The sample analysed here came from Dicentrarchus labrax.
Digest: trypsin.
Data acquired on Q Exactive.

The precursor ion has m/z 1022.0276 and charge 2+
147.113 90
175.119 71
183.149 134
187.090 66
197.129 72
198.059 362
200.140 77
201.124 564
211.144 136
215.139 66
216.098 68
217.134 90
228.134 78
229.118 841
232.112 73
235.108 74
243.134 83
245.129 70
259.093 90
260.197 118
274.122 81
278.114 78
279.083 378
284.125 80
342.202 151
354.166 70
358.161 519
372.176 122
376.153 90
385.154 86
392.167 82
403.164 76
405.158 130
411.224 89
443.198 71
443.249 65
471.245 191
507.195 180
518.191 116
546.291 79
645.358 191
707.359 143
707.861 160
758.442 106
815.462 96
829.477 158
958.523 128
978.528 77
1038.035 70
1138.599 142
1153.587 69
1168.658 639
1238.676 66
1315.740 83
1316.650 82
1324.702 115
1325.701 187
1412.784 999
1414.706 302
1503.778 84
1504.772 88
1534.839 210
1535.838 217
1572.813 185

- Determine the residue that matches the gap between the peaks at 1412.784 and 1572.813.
  The residue matching the gap of 160.029 is cysteine (C) with carbamidomethylation, residue mass 160.031.

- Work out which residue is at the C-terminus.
  K, lysine.

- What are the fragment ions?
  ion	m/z
y1	147.113
internal PL-CO	183.149
a2	201.124
internal PL	211.144
internal EL-CO	215.139
internal PF-CO	217.134
b2	229.118
internal EL	243.134
internal PF	245.129
internal EE	259.093
y2	260.197
internal LC(cam)	274.122
internal EEL-H2O	354.166
b3	358.161
internal EEL	372.176
internal ELC(cam)-H2O	385.154
internal ELC(cam)	403.164
internal C(cam)PF	405.158
internal PLEA	411.224
a4	443.249
b4	471.245
y5	645.358
y6	758.442
y7	829.477
y8	958.523
y10	1168.658
y12	1412.784
y13	1572.813

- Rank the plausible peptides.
  1) VEELC(cam)PFPLEALQQELK: very high, 99%

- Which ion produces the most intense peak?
  That peak, m/z 1412.784, is y12: the last 12 residues (PFPLEALQQELK), charge 1+.

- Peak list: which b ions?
  b2, b3 and b4.

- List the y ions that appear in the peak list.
  y1, y2, y5, y6, y7, y8, y10, y12 and y13.

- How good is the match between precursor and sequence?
  The mass error is +0.6 ppm, as the calculated m/z is 1022.0270.